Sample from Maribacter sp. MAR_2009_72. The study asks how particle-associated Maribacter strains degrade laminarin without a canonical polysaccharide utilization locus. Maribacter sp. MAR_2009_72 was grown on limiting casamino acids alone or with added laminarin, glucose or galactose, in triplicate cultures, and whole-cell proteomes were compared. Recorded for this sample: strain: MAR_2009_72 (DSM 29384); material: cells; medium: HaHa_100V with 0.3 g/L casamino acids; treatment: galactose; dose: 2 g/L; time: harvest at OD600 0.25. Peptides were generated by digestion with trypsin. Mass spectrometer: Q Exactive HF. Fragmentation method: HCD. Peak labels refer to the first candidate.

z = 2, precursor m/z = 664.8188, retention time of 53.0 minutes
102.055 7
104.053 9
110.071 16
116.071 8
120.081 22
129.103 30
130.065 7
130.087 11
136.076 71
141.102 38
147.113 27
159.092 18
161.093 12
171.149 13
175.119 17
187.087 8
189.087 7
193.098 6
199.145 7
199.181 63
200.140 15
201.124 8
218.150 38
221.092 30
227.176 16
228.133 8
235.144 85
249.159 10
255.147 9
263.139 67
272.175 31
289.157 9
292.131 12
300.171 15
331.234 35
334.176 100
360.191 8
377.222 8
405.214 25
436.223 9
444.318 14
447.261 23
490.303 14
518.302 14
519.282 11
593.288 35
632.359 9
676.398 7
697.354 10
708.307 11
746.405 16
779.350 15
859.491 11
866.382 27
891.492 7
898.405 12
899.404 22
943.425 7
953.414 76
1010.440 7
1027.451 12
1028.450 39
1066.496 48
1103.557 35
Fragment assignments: 104.05 -> imm(M); 136.08 -> imm(Y); 159.09 -> imm(W); 175.12 -> y1; 235.14 -> a2; 263.14 -> b2; 593.29 -> y4; 708.31 -> y5; 779.35 -> y6; 866.38 -> y7; 953.41 -> y8; 1066.50 -> y9
What it could be:
1. VYISSADWMTR [confident]
Modifications: none | Error: -0.0 ppm | Bonds covered: 7 of 10 | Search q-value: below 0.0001 | Protein match: Polyphosphate kinase (ppk1, A0A223V8H7) | Order taken from the database: V1-Y2, W8-T10